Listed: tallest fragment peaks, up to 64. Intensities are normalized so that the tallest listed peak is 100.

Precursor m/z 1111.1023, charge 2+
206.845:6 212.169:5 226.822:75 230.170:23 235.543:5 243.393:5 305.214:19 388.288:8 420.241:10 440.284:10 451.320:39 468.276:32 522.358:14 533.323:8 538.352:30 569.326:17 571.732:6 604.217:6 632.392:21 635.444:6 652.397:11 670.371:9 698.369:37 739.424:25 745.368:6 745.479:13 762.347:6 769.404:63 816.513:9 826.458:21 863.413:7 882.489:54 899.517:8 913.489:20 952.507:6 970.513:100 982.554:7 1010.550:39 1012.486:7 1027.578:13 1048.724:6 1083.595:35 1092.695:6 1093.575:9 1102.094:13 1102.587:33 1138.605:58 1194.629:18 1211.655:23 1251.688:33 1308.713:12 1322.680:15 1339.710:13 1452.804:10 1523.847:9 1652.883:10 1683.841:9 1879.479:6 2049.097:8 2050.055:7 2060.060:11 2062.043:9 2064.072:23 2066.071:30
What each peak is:
ion	m/z
y1	451.320
y2	538.352
y3	652.397
y4	739.424
y5	826.458
y6	913.489
y7	970.513
y8	1083.595
y9	1211.655
y10	1339.710
y11	1452.804
y12	1523.847
y13	1652.883
b1	468.276
b2	569.326
b3	698.369
b4	769.404
b5	882.489
b6	1010.550
b7	1138.605
b8	1251.688
b9	1308.713
b13	1683.841
y7-18	952.507
y9-17	1194.629
y10-17	1322.680
a1	440.284
a6	982.554
parent-18^2+	1102.094
parent-17^2+	1102.587
intact tag	305.214
Rank 1: (+304.21)-YTEALQQIGSSSNSK(+304.21) [99%]
Modified residues: a TMTpro tag on the N-terminus and a TMTpro tag on K15 | Elemental formula: C83[13C]14H159N21[15N]4O33 | Theoretical neutral mass: 2220.1883 Da | Precursor mass error: +0.8 ppm | Matched intensity: 68% | Cleavages seen: 14 of 14 | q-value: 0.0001 | Stretches of unproven order: none

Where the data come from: For digestion, trypsin was used. The mass spectrometer was Orbitrap Fusion Lumos.